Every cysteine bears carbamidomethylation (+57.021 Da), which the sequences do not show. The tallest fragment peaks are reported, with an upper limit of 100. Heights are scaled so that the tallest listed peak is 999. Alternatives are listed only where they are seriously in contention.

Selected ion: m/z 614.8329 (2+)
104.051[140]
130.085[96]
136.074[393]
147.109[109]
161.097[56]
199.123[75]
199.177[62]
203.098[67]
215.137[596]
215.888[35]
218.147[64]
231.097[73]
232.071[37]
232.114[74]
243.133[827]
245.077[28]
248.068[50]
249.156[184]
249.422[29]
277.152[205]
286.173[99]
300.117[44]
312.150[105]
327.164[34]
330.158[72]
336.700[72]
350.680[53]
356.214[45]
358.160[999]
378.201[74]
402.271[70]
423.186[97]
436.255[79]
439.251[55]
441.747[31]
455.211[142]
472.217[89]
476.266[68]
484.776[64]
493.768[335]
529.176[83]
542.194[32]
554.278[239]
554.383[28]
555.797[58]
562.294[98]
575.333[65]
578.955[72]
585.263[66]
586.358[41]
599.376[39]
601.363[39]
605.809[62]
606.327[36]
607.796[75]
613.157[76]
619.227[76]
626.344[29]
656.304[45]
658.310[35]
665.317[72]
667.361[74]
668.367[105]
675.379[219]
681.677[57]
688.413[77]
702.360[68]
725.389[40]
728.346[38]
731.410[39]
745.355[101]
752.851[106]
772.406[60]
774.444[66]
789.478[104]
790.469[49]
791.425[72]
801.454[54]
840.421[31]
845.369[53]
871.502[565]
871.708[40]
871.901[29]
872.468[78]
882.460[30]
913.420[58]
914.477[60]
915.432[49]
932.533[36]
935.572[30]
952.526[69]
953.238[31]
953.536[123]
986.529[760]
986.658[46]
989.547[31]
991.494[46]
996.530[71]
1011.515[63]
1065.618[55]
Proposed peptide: LEDPVLCALAK, 0.99
Elemental formula: C54H93N13O17S; Calculated mass: 1227.6533 Da; Precursor error: -1.7 ppm; Matched intensity: 49%; Bonds covered: 7 of 10; Neutral mass: 1227.651 Da; Peptide ends: one end was not made by the enzyme; Order not fixed by the main ion series: L1-E2, A8-L9, A10-K11
Marked peaks: y1-NH3 130.085 | a2 215.137 | y2 218.147 | b2 243.133 | int. ED 245.077 | b3 358.160 | y4 402.271 | y8++ 436.255 | b4 455.211 | y9++ 493.768 | b5 554.278 | y5 562.294 | b6 667.361 | y6 675.379 | y7 774.444 | y8 871.502 | y9 986.529 | b9 1011.515

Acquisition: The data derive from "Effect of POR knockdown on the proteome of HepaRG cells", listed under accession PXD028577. Sampled organism(s): Homo sapiens. Sample conditions: strain: HepaRG; material: differentiated HepaRG cells. Protease used: trypsin. Instrument: 6550 iFunnel Q-TOF LC/MS.